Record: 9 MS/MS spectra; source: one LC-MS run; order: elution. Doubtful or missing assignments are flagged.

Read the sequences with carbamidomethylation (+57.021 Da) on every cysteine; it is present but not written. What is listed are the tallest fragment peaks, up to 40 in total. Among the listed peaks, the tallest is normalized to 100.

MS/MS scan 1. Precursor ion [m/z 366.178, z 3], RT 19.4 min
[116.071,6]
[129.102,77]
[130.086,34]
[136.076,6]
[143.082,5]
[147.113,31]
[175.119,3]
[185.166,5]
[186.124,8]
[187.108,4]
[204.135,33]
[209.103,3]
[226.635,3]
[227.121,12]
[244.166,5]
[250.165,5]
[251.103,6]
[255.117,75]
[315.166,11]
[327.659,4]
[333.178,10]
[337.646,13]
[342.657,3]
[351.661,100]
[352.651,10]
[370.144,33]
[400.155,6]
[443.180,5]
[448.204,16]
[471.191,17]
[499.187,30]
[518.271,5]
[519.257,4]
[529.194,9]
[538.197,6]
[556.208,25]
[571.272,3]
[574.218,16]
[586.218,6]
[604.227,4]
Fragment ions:
147.113  y1 +K
129.102  y1-H2O
130.086  y1-NH3
250.165  y4-H2O++
Top candidate: STM[Oxidation]EDEKLK
Conf.: weak
Could also be: KKCNMSGSGK (very weak)

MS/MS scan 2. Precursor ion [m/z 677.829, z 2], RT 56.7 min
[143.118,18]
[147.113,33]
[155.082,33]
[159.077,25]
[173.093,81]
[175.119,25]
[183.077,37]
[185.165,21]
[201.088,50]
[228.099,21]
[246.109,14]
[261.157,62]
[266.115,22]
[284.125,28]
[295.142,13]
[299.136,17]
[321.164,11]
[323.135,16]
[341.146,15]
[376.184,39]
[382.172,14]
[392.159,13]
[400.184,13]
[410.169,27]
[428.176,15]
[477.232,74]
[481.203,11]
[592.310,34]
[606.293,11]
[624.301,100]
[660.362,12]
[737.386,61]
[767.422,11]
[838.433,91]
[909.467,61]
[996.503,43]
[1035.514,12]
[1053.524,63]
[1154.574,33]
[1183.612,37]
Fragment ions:
147.113  y1 +K
261.157  y3 +GG
376.184  y4 +D
477.232  y5 +T
624.301  y6 +F
737.386  y7 +L
838.433  y8 +T
909.467  y9 +A
996.503  y10 +S
1053.524  y11 +G
1154.574  y12 +T
201.088  b2 +EA
606.293  y6-H2O
1035.514  y11-H2O
183.077  b2-H2O
284.125  b3-H2O
341.146  b4-H2O
428.176  b5-H2O
173.093  a2
159.077  internal TG
228.099  internal TGS-H2O
246.109  internal TGS
Top candidate: EATGSATLFTDGGK
Conf.: very strong

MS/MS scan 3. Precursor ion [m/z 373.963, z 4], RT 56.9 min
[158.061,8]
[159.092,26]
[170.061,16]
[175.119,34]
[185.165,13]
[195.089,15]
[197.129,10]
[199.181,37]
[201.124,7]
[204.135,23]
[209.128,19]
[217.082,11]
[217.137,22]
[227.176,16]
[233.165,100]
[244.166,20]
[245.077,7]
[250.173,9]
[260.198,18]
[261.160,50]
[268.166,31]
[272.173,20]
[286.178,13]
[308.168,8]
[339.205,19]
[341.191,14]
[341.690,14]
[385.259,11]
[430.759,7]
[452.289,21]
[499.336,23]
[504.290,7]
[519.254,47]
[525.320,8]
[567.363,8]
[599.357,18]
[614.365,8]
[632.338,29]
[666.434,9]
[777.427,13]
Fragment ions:
204.135  y2 +GK
341.191  y3 +H
567.363  y5 +LL
666.434  y6 +V
430.759  y8++ +GH
504.290  y9++ +F
339.205  b3-H2O
Top candidate: KLDEFGHVLLHGK
Conf.: strong

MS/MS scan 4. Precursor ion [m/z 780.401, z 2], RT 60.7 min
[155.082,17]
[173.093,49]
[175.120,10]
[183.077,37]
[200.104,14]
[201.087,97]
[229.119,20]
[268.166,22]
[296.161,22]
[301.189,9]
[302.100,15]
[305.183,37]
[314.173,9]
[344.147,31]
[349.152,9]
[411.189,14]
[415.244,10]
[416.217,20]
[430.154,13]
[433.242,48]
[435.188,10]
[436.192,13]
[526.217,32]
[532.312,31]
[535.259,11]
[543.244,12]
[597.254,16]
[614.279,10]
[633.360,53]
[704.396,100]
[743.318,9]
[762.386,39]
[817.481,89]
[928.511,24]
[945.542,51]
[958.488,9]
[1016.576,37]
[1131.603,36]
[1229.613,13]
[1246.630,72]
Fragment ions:
305.183  y3 +GTK
433.242  y4 +Q
532.312  y5 +V
633.360  y6 +T
704.396  y7 +A
817.481  y8 +L
945.542  y9 +Q
1016.576  y10 +A
1131.603  y11 +D
1246.630  y12 +D
201.087  b2 +EA
314.173  b3 +I
743.318  b7
416.217  y4-NH3
928.511  y9-NH3
1229.613  y12-NH3
183.077  b2-H2O
296.161  b3-H2O
411.189  b4-H2O
526.217  b5-H2O
597.254  b6-H2O
173.093  a2
200.104  internal AQ
229.119  internal ID
302.100  internal DDA
344.147  internal IDD
Top candidate: EAIDDAQLATVQGTK
Conf.: very strong

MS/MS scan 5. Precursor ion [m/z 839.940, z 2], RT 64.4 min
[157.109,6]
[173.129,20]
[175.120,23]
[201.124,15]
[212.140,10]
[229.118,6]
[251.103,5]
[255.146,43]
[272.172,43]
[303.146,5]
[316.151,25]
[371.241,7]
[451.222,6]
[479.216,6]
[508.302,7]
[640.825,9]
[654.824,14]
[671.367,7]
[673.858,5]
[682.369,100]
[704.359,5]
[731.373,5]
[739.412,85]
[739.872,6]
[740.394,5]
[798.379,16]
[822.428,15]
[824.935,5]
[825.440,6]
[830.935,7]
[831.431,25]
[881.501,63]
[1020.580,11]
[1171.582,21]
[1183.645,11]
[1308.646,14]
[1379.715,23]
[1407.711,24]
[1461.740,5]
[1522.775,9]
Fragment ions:
175.120  y1 +R
272.172  y2 +P
371.241  y3 +V
508.302  y4 +H
671.367  y5 +Y
881.501  y7 +PI
682.369  y10++ +YYR
201.124  b2 +SL
316.151  b3 +D
479.216  b4 +Y
798.379  b6 +YR
1171.582  b9 +PIY
1308.646  b10 +H
654.824  b10++
1407.711  b11 +V
704.359  b11++
157.109  y1-H2O
255.146  y2-NH3
1020.580  y8-NH3
1183.645  y9-NH3
673.858  y10-NH3++
1461.740  y11-NH3
731.373  y11-NH3++
173.129  a2
451.222  a4
1379.715  a11
830.935  precursor-H2O++
831.431  precursor-NH3++
229.118  internal LD
Top candidate: SLDYYRPIYHVPR
Conf.: very strong

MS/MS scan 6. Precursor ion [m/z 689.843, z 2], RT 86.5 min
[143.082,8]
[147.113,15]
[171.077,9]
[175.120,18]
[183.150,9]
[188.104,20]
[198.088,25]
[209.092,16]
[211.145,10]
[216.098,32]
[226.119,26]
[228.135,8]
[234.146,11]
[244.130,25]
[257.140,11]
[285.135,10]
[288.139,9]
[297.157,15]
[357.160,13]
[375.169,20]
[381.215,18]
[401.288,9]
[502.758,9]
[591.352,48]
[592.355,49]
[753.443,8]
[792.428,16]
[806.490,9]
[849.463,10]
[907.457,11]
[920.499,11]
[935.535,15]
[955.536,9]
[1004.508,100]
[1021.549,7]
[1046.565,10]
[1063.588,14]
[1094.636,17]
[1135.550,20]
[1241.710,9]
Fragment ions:
175.120  y1 +R
401.288  y3 +IL
792.428  y6 +EFD
907.457  y7 +D
1004.508  y8 +P
502.758  y8++
1135.550  y9 +M
244.130  b2 +DK
375.169  b3 +M
226.119  b2-H2O
357.160  b3-H2O
Top candidate: DKMPDEFDILR
Conf.: strong

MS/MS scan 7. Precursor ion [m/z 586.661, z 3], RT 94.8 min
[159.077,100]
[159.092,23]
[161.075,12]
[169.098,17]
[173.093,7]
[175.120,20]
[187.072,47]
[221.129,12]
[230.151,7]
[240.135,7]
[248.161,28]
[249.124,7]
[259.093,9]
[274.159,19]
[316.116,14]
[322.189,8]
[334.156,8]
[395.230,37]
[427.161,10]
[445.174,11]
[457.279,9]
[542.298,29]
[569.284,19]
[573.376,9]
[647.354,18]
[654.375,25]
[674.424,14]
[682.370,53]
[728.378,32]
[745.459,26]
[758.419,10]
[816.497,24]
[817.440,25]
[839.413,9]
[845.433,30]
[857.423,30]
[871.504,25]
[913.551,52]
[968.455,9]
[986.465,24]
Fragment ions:
175.120  y1 +R
573.376  y5
674.424  y6 +T
745.459  y7 +A
816.497  y8 +A
913.551  y9 +P
457.279  y9++
569.284  b4
682.370  b5 +L
845.433  b6 +Y
654.375  a5
817.440  a6
240.135  internal PAA
159.092  imm(W)
Top candidate: REPWLYPAATTALIR
Conf.: very strong
Looks chimeric with: DAEEWFFTK, charge 2, m/z 586.77; its peaks: b2 187.072, y2 248.161, b3 316.116, y3 395.230, y4 542.298, y5 728.378, y6 857.423, y7 986.465

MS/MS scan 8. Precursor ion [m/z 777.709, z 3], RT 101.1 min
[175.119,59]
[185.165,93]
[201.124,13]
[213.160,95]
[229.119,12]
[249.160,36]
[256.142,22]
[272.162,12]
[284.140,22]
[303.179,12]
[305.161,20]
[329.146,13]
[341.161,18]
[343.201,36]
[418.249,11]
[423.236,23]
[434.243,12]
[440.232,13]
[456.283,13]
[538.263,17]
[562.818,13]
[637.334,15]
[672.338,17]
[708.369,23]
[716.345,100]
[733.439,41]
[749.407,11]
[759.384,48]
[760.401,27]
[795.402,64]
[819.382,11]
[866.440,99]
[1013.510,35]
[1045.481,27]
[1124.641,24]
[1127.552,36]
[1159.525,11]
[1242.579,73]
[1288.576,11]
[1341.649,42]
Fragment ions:
819.382  y6
1045.481  y8 +PE
1159.525  y9 +N
1288.576  y10 +E
249.160  a2
Top candidate: LYPWGVVEVENPEHCDFIK
Conf.: weak
Looks chimeric with: VLVDNFASAVDFTR, charge 2, m/z 777.40; its peaks: y1 175.119, b2 213.160, y3 423.236, y4 538.263, y5 637.334, y6 708.369, y7 795.402, y8 866.440, y9 1013.510, y10 1127.552, y11 1242.579, y12 1341.649

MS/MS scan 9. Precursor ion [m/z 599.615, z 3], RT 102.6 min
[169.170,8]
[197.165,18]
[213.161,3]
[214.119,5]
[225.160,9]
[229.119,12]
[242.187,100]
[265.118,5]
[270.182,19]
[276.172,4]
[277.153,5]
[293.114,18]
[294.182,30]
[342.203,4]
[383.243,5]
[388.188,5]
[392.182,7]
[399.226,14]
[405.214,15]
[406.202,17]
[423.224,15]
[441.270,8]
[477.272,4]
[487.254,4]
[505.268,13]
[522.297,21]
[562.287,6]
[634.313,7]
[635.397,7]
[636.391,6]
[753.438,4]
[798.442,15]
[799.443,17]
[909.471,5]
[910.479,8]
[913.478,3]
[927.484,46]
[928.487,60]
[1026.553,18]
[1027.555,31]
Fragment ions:
383.243  y3 +HVK
753.438  y6 +AWI
913.478  y7 +C
214.119  b2 +VN
Top candidate: VNFSECFCAWIHVK
Conf.: strong

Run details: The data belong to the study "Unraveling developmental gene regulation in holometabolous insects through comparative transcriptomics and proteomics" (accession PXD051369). Sample origin: Bombyx mori. Experimental condition: material: whole animal; time: pupa, day 3 post-pupation; stage: pupa. Digested with trypsin. Peptides were fragmented with HCD and the spectra were recorded on Orbitrap Exploris 480.